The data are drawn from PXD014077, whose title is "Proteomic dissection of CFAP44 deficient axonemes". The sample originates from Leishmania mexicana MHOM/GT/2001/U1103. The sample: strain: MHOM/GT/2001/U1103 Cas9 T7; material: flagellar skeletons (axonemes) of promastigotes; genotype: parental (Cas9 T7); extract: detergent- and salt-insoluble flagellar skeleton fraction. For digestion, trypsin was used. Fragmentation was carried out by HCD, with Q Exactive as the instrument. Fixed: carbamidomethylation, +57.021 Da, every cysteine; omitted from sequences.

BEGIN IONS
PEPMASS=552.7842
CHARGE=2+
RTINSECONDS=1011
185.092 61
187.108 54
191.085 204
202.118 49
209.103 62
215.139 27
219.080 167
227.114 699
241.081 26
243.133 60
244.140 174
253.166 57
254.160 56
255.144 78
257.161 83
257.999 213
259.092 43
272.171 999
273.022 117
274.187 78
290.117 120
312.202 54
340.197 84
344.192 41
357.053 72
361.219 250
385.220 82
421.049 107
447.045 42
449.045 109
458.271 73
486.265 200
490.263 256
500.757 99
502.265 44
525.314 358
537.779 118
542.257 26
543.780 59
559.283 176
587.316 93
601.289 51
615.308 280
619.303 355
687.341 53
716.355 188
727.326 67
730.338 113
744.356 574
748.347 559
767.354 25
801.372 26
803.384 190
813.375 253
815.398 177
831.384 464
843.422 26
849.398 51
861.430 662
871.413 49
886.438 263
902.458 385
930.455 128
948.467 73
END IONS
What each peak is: internal-SV (187.11) | internal-IE-CO (215.14) | b2-NH3 (227.11) | internal-EE-H2O (241.08) | internal-IE (243.13) | b2 (244.14) | y2-NH3 (257.16) | internal-EE (259.09) | y2 (274.19) | b3-NH3 (340.20) | y3-NH3 (344.19) | y3 (361.22) | a4 (458.27) | b4 (486.27) | y4 (490.26) | y8-NH3²⁺ (500.76) | parent-H2O²⁺ (543.78) | a5 (587.32) | y5-H2O (601.29) | b5 (615.31) | y5 (619.30) | a6 (716.36) | b6-NH3 (727.33) | y6-H2O (730.34) | b6 (744.36) | y6 (748.35) | a7 (803.38) | b7-H2O (813.38) | b7 (831.38) | y7-H2O (843.42) | y7 (861.43) | a8 (902.46) | b8 (930.46)
ID: SRIEEESVR - near certain, 99%
Formula: C44H77N15O18; Theoretical neutral mass: 1103.5571 Da; Share of listed intensity explained: 62%; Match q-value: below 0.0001; Organism: Leishmania mexicana; Residues the ladder does not order: S1-R2